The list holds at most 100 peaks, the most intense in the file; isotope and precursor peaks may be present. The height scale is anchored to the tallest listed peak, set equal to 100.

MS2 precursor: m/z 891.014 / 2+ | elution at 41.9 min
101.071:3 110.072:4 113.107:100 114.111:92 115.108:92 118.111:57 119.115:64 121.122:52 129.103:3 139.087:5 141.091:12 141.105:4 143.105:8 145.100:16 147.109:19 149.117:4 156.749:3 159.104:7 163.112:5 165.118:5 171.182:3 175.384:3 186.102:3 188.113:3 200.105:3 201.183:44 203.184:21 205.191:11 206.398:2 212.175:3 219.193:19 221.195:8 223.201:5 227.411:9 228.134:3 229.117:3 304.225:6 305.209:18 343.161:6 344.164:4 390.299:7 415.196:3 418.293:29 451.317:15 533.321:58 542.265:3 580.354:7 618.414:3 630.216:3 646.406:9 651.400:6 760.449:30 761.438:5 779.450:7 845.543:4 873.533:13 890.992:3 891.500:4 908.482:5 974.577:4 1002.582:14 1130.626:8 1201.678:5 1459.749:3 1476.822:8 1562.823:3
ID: [+304.2054]-IDLNLEQAEK[+304.2054] (confident)
Modifications: an iTRAQ 8-plex tag on the N-terminus and an iTRAQ 8-plex tag on K10 | Elemental formula: C64[13C]14H133N19[15N]2O25 | Monoisotopic mass: 1780.0192 Da | Bonds covered: 9 of 9 | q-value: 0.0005 | Neutral mass: 1780.013 Da | Residues the ladder does not order: none
Identified fragments:
101.07 immonium Q
113.11 reporter ion
114.11 reporter ion
115.11 reporter ion
118.11 reporter ion
119.12 reporter ion
121.12 reporter ion
200.11 internal-QA
228.13 internal-LN
229.12 internal-DL
305.21 whole tag
343.16 internal-DLN
390.30 a1
418.29 b1
451.32 y1
533.32 b2
580.35 y2
618.41 a3
646.41 b3
651.40 y3
760.45 b4
761.44 y4-H2O
779.45 y4
845.54 a5
873.53 b5
908.48 y5
974.58 a6
1002.58 b6
1130.63 b7
1201.68 b8

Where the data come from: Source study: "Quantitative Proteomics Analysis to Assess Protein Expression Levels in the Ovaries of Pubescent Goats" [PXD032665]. The sample derives from Capra hircus. Experimental condition: strain: Anhui white goat; material: ovary; itraq mix: prepubertal and pubertal ovaries. Digestion: trypsin. Instrument for these spectra: Q Exactive HF.